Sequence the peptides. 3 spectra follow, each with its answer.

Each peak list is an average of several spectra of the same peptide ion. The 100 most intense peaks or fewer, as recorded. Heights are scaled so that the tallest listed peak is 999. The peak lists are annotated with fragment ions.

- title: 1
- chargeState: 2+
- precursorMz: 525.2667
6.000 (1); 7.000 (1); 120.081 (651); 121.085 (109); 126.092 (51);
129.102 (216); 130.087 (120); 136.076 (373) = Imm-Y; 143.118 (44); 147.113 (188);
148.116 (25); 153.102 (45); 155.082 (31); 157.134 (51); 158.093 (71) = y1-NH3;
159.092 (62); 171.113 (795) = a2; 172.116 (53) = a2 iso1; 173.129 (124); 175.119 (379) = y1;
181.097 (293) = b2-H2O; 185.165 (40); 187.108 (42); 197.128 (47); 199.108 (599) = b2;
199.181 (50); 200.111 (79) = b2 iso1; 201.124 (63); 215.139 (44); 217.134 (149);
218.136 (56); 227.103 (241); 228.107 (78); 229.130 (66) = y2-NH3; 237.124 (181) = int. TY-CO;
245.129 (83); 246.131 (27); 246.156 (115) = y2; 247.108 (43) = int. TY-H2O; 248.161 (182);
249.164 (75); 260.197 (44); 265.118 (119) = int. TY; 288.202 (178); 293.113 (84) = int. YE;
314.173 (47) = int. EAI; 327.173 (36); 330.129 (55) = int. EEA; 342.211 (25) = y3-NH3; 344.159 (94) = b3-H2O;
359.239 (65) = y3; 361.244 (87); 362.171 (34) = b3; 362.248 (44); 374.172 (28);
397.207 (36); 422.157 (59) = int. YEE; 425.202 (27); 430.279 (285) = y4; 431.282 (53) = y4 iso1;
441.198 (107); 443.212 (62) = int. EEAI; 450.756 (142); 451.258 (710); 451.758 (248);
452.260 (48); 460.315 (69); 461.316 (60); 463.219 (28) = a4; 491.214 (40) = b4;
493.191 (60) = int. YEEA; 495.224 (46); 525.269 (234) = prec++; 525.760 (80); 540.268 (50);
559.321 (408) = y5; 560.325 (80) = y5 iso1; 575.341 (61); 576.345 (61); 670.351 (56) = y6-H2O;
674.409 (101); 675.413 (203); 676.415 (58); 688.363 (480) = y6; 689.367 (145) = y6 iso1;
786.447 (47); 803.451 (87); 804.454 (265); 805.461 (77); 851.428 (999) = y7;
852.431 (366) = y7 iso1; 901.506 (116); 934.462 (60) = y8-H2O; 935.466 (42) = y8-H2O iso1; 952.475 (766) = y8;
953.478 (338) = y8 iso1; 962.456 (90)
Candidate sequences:
* PTYEEAIAR 99%
Mods: none
Monoisotopic mass: 1048.5189 Da

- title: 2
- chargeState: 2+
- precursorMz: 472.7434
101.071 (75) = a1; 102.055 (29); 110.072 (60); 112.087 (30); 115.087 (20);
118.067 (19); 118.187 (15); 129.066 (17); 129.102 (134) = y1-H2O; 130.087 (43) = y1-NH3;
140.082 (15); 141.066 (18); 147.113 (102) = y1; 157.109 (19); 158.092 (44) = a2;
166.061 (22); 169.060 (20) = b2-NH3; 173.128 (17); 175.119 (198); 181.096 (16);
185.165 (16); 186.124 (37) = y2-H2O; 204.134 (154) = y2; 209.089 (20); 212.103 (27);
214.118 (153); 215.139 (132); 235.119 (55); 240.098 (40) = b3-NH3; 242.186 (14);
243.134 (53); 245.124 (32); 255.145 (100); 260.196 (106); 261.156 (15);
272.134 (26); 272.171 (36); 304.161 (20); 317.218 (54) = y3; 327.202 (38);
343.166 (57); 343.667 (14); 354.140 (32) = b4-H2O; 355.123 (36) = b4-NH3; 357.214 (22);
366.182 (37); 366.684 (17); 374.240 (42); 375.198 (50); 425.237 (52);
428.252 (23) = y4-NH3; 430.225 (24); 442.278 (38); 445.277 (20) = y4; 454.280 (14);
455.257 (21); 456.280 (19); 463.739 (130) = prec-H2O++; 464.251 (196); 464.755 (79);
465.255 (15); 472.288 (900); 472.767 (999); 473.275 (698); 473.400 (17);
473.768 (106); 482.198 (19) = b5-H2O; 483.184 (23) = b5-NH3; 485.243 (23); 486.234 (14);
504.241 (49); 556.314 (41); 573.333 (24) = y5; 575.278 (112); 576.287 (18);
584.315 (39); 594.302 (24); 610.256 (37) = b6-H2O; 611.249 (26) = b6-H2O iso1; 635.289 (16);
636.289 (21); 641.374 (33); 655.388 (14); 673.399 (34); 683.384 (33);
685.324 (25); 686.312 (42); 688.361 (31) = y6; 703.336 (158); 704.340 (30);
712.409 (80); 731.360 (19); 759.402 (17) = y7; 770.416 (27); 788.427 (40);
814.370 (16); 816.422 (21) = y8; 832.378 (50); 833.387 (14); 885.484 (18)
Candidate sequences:
* QGADQQLGK 99%
Mods: none
Monoisotopic mass: 943.4723 Da

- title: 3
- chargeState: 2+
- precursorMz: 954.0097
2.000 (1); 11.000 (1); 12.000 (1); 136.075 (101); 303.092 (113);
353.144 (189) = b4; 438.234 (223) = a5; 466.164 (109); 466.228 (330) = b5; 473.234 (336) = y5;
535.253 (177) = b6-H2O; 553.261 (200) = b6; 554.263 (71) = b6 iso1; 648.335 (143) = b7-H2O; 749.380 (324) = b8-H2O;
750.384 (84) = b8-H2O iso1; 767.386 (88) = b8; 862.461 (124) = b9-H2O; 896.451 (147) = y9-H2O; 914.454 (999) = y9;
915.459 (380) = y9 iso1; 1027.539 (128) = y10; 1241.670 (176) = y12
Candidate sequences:
* Q(-17.03)GSPLSLTLIPESKPGN(+0.98)GK 90%
Mods: cyclisation to pyroglutamate on Q1 and deamidation on N17
Monoisotopic mass: 1906.0048 Da

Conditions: Species of origin: Escherichia coli. Fragmentation technique: HCD.